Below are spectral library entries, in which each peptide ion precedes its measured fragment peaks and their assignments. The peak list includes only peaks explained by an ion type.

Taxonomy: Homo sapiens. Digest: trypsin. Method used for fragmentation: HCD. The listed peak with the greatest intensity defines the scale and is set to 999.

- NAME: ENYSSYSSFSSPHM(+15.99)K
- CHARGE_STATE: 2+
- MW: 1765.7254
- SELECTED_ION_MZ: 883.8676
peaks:
129.10 <140> y1-H2O+
136.08 <999> imm Y
147.11 <62> y1+
226.08 <466> b2-H2O+
230.15 <79> y2-CH4SO+
235.12 <189> internal PH
244.09 <943> b2+
294.15 <325> y2+
367.21 <64> y3-CH4SO+
389.15 <474> b3-H2O+
407.16 <266> b3+
431.21 <250> y3+
464.26 <566> y4-CH4SO+
476.18 <282> b4-H2O+
528.26 <781> y4+
551.29 <115> y5-CH4SO+
563.21 <123> b5-H2O+
615.29 <186> y5+
638.32 <255> y6-CH4SO+
702.32 <405> y6+
785.40 <170> y7-CH4SO+
849.39 <319> y7+
872.43 <310> y8-CH4SO+
936.42 <301> y8+
959.46 <562> y9-CH4SO+
1023.46 <586> y9+
1186.52 <403> y10+
1209.56 <325> y11-CH4SO+
1273.55 <283> y11+
1296.58 <332> y12-CH4SO+
1360.59 <274> y12+
Confidence: very strong, 99%